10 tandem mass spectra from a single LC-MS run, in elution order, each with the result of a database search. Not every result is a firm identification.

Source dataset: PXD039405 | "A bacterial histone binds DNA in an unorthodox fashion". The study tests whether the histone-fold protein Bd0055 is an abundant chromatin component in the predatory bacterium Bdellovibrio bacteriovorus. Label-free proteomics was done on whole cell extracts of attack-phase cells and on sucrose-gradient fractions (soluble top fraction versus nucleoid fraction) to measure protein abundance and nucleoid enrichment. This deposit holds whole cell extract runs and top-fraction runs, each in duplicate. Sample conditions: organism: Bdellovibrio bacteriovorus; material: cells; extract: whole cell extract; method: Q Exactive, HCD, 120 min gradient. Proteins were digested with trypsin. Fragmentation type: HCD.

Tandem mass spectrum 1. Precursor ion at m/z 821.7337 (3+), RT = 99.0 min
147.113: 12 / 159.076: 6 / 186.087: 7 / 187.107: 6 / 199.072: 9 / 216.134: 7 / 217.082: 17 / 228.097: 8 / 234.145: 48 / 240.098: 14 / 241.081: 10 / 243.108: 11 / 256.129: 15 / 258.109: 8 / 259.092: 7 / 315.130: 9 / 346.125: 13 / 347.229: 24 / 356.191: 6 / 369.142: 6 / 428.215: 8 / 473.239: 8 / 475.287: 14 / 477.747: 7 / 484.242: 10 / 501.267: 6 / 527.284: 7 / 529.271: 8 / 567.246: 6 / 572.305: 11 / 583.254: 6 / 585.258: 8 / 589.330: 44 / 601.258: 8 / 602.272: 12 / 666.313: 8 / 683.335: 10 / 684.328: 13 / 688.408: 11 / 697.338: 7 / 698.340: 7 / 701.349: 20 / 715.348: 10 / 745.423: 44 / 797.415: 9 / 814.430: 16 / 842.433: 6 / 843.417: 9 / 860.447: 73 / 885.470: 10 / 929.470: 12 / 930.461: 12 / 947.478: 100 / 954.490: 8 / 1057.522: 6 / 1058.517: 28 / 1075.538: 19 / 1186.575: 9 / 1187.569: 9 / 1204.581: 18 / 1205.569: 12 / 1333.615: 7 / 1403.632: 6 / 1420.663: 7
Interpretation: VSSLNAEIASASEEQSN(+0.98)GVNQISK - high
Precursor error: +0.8 ppm
Fragment matches: 147.113 y1 | 159.076 internal AS | 186.087 internal NA | 187.107 b2 | 199.072 internal SE-H2O | 216.134 y2-H2O | 217.082 internal SE | 234.145 y2 | 240.098 internal EQ-H2O | 241.081 internal EE-H2O | 243.108 internal NQ | 256.129 b3-H2O | 258.109 internal EQ | 259.092 internal EE | 315.130 internal NAE | 346.125 internal SEE | 347.229 y3 | 356.191 internal NQI | 428.215 internal LNAE | 475.287 y4 | 484.242 b5-NH3 | 501.267 b5 | 529.271 y10-H2O++ | 572.305 b6 | 589.330 y5 | 683.335 b7-H2O | 701.349 b7 | 745.423 y7 | 814.430 b8 | 842.433 y8-H2O | 843.417 y8-NH3 | 860.447 y8 | 885.470 b9 | 929.470 y9-H2O | 930.461 y9-NH3 | 947.478 y9 | 954.490 b10-H2O | 1057.522 y10-H2O | 1058.517 y10-NH3 | 1075.538 y10 | 1186.575 y11-H2O | 1187.569 y11-H2O iso1 | 1204.581 y11 | 1333.615 y12 | 1403.632 y13-NH3 | 1420.663 y13

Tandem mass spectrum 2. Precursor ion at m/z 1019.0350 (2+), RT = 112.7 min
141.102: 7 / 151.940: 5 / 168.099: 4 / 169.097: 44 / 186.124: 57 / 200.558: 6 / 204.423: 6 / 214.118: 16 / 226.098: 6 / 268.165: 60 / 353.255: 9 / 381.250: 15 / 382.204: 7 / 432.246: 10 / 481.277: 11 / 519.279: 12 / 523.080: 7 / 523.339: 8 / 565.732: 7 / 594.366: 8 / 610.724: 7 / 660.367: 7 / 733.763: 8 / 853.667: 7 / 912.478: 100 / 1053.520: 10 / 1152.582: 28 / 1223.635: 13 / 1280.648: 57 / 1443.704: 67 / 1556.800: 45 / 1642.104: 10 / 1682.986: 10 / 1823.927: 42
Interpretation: no reliable match

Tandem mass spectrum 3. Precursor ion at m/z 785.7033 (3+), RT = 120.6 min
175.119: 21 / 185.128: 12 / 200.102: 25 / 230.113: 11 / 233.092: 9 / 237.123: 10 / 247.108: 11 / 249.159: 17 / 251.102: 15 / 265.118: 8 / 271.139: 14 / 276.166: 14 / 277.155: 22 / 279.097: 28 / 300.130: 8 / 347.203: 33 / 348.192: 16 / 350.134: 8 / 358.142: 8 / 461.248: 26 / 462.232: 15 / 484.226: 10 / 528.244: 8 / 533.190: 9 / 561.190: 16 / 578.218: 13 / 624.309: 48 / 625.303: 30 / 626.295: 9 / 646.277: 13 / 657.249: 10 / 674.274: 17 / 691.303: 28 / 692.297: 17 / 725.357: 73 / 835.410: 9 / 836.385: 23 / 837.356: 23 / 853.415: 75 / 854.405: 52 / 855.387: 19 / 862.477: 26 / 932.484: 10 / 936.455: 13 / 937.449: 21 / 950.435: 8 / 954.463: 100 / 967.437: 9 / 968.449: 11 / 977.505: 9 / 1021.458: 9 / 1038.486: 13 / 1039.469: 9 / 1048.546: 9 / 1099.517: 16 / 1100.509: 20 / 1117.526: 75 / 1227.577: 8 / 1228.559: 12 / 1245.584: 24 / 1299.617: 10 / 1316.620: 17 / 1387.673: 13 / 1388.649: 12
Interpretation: YDANNIYLAAQYTQTYNATR with an M+1 precursor - fairly high
Fragment matches: 175.119 y1 | 185.128 internal LA | 200.102 internal AQ | 230.113 internal TQ | 237.123 internal YT-CO | 247.108 internal YT-H2O | 249.159 internal IY-CO | 251.102 a2 | 265.118 internal YT | 271.139 internal AAQ | 276.166 y2 | 277.155 internal IY | 279.097 b2 | 300.130 internal ANN | 347.203 y3 | 348.192 internal YLA | 350.134 b3 | 461.248 y4 | 561.190 b5-NH3 | 578.218 b5 | 624.309 y5 | 674.274 b6-NH3 | 691.303 b6 | 725.357 y6 | 835.410 y7-H2O | 836.385 y7-NH3 | 853.415 y7 | 936.455 y8-H2O | 954.463 y8 | 1021.458 b9-NH3 | 1038.486 b9 | 1099.517 y9-H2O | 1117.526 y9 | 1227.577 y10-H2O | 1228.559 y10-NH3 | 1245.584 y10 | 1316.620 y11

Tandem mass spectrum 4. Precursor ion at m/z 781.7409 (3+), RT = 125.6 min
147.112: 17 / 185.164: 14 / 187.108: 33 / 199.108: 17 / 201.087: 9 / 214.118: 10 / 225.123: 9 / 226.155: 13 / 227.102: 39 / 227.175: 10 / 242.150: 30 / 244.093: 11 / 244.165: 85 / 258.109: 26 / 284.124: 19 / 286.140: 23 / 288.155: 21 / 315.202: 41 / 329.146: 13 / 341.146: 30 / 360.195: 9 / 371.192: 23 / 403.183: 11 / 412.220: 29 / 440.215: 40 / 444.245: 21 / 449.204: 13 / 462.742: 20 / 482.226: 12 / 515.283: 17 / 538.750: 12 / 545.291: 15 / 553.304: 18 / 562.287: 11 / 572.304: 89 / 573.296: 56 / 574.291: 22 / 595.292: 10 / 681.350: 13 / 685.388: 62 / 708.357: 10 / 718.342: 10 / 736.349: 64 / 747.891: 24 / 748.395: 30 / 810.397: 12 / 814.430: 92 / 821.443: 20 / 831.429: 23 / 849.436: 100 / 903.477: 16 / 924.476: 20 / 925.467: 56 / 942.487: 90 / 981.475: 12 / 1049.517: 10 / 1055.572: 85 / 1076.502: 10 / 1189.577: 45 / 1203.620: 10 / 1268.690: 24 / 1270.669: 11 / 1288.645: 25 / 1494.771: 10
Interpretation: TK(+58.01)DGIYLPEGGVIQEIGAEAPK - medium
Fragment matches: 147.112 y1 | 199.108 internal PE-CO | 201.087 internal AE | 214.118 internal GGV | 226.155 y2-H2O | 227.102 internal PE | 242.150 internal IQ | 244.093 internal EGG | 244.165 y2 | 258.109 internal QE | 284.124 internal PEG | 286.140 internal DGI | 288.155 b2 | 315.202 y3 | 329.146 internal GAEA | 341.146 internal PEGG | 371.192 internal IQE | 403.183 b3 | 440.215 internal PEGGV | 444.245 y4 | 449.204 internal DGIY | 462.742 y9-H2O++ | 515.283 y5 | 572.304 y6 | 595.292 b11++ | 685.388 y7 | 708.357 a6 | 718.342 b6-H2O | 736.349 b6 | 747.891 y15++ | 748.395 y15++ iso1 | 814.430 y8 | 821.443 a7 | 831.429 b7-H2O | 849.436 b7 | 924.476 y9-H2O | 925.467 y9-NH3 | 942.487 y9 | 1055.572 y10 | 1189.577 b11 | 1268.690 y13 | 1288.645 b12 | 1494.771 y15

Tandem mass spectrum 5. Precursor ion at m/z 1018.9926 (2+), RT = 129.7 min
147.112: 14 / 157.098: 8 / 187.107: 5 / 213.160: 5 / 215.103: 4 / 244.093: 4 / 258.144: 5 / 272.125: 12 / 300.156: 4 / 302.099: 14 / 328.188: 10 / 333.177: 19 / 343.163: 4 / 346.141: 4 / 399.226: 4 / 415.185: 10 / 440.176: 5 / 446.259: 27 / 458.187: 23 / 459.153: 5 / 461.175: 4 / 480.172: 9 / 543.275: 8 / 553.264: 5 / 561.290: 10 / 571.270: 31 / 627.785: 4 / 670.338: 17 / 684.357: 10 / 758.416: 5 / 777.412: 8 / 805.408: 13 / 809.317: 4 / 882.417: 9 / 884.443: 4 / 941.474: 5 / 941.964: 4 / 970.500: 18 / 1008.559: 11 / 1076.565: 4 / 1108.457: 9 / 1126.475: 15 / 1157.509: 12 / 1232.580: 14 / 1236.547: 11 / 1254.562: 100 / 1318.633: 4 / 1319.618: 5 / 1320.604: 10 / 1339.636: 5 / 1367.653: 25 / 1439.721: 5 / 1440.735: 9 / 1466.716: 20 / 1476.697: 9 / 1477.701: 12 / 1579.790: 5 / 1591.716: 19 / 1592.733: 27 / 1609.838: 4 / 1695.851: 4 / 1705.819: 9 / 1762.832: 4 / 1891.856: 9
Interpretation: GVDADIVLPGPFSADDIGEK and a sodium ion in place of a proton (+21.982 Da), position not fixed by the fragments - fairly high
Fragment matches: 147.112 y1 | 157.098 b2 | 187.107 internal VD-CO | 213.160 internal IV | 215.103 internal VD | 258.144 y2-H2O | 272.125 b3 | 300.156 internal ADI | 302.099 internal DAD | 328.188 internal DIV | 333.177 y3 | 343.163 b4 | 399.226 internal ADIV | 415.185 internal DADI | 440.176 b5-H2O | 446.259 y4 | 458.187 b5 | 543.275 y5-H2O | 553.264 b6-H2O | 561.290 y5 | 571.270 b6 | 627.785 y12++ | 670.338 b7 | 1157.509 y11 | 1236.547 y12-H2O | 1254.562 y12 | 1367.653 y13 | 1466.716 y14 | 1476.697 b15 | 1477.701 b15 iso1 | 1579.790 y15 | 1591.716 b16 | 1592.733 b16 iso1

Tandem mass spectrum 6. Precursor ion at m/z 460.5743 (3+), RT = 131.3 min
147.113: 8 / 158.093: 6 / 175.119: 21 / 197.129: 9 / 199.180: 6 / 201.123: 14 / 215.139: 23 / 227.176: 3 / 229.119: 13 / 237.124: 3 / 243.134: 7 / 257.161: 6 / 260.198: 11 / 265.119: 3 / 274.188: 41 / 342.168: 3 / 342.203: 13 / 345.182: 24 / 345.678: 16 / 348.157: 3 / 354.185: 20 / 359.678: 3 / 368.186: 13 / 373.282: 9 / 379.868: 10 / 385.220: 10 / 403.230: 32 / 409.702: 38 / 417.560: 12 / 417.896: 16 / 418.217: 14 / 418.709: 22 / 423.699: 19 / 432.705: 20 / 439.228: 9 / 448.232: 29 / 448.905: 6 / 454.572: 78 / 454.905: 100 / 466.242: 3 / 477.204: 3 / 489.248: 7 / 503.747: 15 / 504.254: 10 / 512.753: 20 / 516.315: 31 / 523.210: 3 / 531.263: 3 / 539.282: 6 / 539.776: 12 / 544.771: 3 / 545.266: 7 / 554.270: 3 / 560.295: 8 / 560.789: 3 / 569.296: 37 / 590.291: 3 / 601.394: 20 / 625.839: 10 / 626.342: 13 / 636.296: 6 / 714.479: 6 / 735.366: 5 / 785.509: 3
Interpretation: ELLELVELEVR, carrying a calcium ion in place of two protons (+37.947 Da) at an undetermined site - fairly high
Fragment matches: 158.093 y1-NH3 | 175.119 y1 | 199.180 internal LL-CO | 201.123 internal VE-CO | 215.139 a2 | 227.176 internal LL | 229.119 internal VE | 243.134 b2 | 257.161 y2-NH3 | 274.188 y2 | 342.203 internal LVE | 379.868 y9+++ | 385.220 y3-H2O | 403.230 y3 | 417.560 y10+++ | 417.896 y10+++ iso1 | 454.572 precursor-H2O+++ | 454.905 precursor-NH3+++ | 503.747 y8-H2O++ | 512.753 y8++ | 516.315 y4 | 523.210 b4 | 560.295 y9-H2O++ | 560.789 y9-NH3++ | 569.296 y9++ | 625.839 y10++ | 626.342 y10++ iso1 | 636.296 b5 | 735.366 b6

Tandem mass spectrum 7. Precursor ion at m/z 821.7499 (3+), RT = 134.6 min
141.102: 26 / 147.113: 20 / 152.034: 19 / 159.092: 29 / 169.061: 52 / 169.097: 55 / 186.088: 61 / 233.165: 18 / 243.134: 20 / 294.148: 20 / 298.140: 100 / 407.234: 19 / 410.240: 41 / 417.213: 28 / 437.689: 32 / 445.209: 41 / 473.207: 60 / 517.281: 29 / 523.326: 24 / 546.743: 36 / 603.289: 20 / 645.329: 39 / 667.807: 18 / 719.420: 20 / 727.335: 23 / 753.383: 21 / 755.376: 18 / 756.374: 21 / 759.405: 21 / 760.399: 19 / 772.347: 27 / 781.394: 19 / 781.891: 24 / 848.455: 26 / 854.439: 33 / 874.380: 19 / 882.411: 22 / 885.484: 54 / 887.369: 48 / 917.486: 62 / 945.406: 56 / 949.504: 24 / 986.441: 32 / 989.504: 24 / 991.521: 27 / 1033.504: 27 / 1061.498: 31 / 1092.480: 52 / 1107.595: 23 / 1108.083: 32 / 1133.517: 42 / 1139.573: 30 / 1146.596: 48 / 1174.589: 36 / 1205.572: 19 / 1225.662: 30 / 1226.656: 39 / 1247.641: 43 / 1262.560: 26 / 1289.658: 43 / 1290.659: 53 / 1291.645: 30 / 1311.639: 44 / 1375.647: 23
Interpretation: no confident match

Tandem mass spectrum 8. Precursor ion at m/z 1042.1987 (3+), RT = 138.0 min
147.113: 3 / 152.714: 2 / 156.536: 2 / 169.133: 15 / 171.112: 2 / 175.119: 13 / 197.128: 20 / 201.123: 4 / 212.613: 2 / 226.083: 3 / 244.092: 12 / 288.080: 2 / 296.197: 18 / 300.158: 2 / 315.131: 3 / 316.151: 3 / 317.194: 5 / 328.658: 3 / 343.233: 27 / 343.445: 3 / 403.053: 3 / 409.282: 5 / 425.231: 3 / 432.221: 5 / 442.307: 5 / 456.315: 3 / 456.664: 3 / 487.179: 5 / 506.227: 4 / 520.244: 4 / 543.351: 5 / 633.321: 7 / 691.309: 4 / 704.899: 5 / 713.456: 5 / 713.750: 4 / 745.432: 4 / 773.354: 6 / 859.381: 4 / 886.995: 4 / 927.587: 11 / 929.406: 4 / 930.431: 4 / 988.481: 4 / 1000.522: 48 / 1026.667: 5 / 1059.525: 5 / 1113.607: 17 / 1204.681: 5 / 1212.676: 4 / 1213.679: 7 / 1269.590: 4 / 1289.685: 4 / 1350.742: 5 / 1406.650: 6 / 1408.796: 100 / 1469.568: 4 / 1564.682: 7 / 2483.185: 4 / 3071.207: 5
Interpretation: QM(+15.99)LQDNSLLNENEAVPVVLPLVSWQDR with an M+1 precursor - fairly high
Fragment matches: 169.133 internal VP-CO | 171.112 internal AV | 175.119 y1 | 197.128 internal VP | 201.123 internal SL | 244.092 internal QD | 296.197 internal VPV | 300.158 internal EAV | 315.131 internal NEA | 409.282 internal PVVL | 487.179 internal NENE | 704.899 y12++ | 745.432 y13-H2O++ | 773.354 y6-NH3 | 929.406 b8-NH3 | 1000.522 y8 | 1113.607 y9 | 1212.676 y10 | 1213.679 y10 iso1 | 1408.796 y12

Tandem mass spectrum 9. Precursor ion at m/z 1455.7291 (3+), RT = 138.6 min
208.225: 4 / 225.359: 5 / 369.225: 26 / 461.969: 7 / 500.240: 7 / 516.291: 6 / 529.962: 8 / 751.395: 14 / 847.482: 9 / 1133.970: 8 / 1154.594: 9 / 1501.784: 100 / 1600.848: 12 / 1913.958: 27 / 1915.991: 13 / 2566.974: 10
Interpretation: FNTINTVSYDHPDPSIFTVLTSPSEVPGTANVDFAIFPPR with an M+2 precursor - low
Fragment matches: 369.225 y3 | 516.291 y4 | 751.395 y14++ | 847.482 y7 | 1501.784 y14 | 1600.848 y15 | 1913.958 y18

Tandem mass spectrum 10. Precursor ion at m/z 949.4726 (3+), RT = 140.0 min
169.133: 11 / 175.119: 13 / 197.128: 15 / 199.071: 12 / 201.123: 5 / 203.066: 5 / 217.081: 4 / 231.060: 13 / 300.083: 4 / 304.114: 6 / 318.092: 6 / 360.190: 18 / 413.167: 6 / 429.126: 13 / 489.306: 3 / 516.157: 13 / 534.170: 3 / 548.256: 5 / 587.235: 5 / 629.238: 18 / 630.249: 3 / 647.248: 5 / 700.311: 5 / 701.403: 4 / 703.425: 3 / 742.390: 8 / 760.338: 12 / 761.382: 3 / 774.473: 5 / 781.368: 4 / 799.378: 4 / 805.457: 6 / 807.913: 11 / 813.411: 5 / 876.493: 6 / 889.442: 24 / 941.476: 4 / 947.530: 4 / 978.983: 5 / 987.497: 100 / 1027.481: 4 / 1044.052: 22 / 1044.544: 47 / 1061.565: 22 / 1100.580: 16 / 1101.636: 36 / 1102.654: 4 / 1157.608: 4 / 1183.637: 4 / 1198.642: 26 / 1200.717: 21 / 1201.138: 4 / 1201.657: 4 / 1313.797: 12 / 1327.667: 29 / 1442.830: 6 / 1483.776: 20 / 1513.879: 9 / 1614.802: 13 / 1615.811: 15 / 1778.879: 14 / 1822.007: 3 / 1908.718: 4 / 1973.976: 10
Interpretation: DDSESLLLPVYMGVEHNAASW(+31.99)LVLR - fairly high
Precursor error: +0.1 ppm
Fragment matches: 169.133 internal PV-CO | 175.119 y1 | 197.128 internal PV | 199.071 internal SE-H2O | 201.123 internal SL | 203.066 a2 | 217.081 internal SE | 231.060 b2 | 300.083 b3-H2O | 304.114 internal SES | 318.092 b3 | 360.190 internal PVY | 429.126 b4-H2O | 516.157 b5-H2O | 534.170 b5 | 548.256 internal PVYMG | 629.238 b6-H2O | 647.248 b6 | 701.403 y5-NH3 | 742.390 y13++ | 760.338 b7 | 799.378 y14-NH3++ | 805.457 y6 | 807.913 y14++ | 876.493 y7 | 889.442 y15++ | 947.530 y8 | 978.983 y17-NH3++ | 987.497 y17++ | 1044.052 y18++ | 1044.544 y9-NH3 | 1061.565 y9 | 1100.580 y19++ | 1198.642 y10 | 1327.667 y11 | 1483.776 y13 | 1614.802 y14 | 1615.811 y14 iso1 | 1973.976 y17